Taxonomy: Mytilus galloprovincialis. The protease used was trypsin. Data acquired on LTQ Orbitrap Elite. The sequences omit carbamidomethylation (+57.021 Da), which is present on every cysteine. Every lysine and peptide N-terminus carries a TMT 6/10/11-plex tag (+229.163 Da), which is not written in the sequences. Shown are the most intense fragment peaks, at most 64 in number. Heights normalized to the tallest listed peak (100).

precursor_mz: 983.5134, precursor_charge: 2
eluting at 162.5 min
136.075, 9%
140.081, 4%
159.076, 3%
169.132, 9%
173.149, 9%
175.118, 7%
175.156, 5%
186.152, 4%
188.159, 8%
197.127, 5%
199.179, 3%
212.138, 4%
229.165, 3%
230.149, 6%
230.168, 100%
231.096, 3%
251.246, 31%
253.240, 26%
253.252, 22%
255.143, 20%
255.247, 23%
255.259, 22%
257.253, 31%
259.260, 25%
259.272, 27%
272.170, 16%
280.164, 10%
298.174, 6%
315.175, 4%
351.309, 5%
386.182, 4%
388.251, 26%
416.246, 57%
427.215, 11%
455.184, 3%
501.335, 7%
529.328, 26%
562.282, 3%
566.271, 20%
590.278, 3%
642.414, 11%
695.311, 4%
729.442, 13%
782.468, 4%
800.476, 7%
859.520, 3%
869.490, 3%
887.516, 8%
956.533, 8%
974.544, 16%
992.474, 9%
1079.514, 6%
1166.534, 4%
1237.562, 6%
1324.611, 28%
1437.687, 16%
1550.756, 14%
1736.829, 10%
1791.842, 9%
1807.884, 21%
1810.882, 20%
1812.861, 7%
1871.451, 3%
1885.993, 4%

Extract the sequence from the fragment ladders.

The 2+ precursor at m/z 983.5134 corresponds to a neutral mass of 1965.012 Da.

Here is the y series, read from the C-terminus and starting from water plus a proton (19.018):
y1 175.118: +156.100 = R
y2 272.170: +97.052 = P
y4 566.271: +294.101 = a gap that fits F + M(+15.99), or M + Y (order open)
y5 695.311: +129.040 = E
y? 992.474: +297.163 = an unresolved gap
y? 1079.514: +87.040 = S
y? 1166.534: +87.020 = S
y? 1237.562: +71.028 = A
y? 1324.611: +87.049 = S
y? 1437.687: +113.076 = L/I
y? 1550.756: +113.069 = L/I
Last y ion to whole peptide (MH+): 415.26 = W with the terminal +229.16

Stepping through the b ions from the N-terminus, beginning from a proton (1.007):
b1 416.246: +415.239 = W with the terminal +229.16
b2 529.328: +113.082 = L/I
b3 642.414: +113.086 = L/I
b4 729.442: +87.028 = S
b5 800.476: +71.034 = A
b6 887.516: +87.040 = S
b7 974.544: +87.028 = S

Partial sequence: WLLSASS<297.163>E<294.101>PR. L stands for leucine or isoleucine, which have the same mass.

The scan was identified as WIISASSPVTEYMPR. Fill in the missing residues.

- PVT: calculated 297.169, observed 297.163
- YM: calculated 294.104, observed 294.101
Its calculated mass is 1965.023 Da, and the precursor gives 1965.012.

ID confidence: 0.99
Fragment matches: immonium Y at 136.075; y1 at 175.118; intact tag at 230.168; y2-NH3 at 255.143; y2 at 272.170; int. PVT-H2O at 280.164; int. PVT at 298.174; y3-NH3 at 386.182; a1 at 388.251; b1 at 416.246; int. PVTE at 427.215; a2 at 501.335; b2 at 529.328; y4 at 566.271; int. PVTEY at 590.278; b3 at 642.414; y5 at 695.311; b4 at 729.442; b5-H2O at 782.468; b5 at 800.476; a6 at 859.520; b6-H2O at 869.490; b6 at 887.516; b7-H2O at 956.533; b7 at 974.544; y8 at 992.474; y9 at 1079.514; y10 at 1166.534; y11 at 1237.562; y12 at 1324.611; y13 at 1437.687; y14 at 1550.756